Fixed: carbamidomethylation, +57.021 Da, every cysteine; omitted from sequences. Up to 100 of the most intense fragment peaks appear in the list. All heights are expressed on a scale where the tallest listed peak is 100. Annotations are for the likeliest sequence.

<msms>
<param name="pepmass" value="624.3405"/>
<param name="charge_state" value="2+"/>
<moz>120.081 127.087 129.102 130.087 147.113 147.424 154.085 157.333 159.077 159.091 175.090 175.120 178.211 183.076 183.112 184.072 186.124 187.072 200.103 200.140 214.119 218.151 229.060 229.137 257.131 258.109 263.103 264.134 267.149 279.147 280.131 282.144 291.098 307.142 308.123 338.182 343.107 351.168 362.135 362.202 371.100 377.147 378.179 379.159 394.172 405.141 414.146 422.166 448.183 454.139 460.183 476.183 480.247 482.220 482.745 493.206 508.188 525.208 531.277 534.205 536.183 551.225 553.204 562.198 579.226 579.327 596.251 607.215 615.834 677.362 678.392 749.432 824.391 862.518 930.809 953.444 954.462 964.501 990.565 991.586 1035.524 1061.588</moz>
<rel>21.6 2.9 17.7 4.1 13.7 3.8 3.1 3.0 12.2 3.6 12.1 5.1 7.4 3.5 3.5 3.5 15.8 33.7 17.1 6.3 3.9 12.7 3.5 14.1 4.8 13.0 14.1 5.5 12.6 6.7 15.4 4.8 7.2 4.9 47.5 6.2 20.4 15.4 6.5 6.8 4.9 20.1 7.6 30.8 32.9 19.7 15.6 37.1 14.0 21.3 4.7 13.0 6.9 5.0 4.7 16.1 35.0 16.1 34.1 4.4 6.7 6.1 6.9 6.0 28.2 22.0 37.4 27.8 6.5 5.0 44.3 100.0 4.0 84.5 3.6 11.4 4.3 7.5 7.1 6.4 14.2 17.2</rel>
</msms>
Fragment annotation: 175.12: y(1) +R | 338.18: y(2) +Y | 579.33: y(4) +QL | 678.39: y(5) +V | 749.43: y(6) +A | 862.52: y(7) +L | 990.57: y(8) +Q | 187.07: b(2) +GE | 258.11: b(3) +A | 482.22: b(5)-NH3 | 159.08: a(2) | 615.83: parent-NH3(2+)
Likeliest peptide: GEAQLAVQLYR
Match probability: 99%
Modified residues: none | Chemical formula: C55H90N16O17 | Theoretical neutral mass: 1246.6670 Da | Precursor mass error: -0.4 ppm | Taxon: Trichoplusia ni | Neutral mass: 1246.666 Da | Order taken from the database: G1-E2, Q8-L9

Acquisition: Organisms in this study: Spodoptera frugiperda and Trichoplusia ni. Recorded for this sample: strain: High Five; material: cells; extract: tryptic peptides, high pH reversed-phase prefractionated; method: MaxQuant Andromeda peak list, HCD FTMS. Proteins were proteolysed with trypsin. Fragment m/z values are singly charged equivalents where a charge could be assigned, and as recorded otherwise.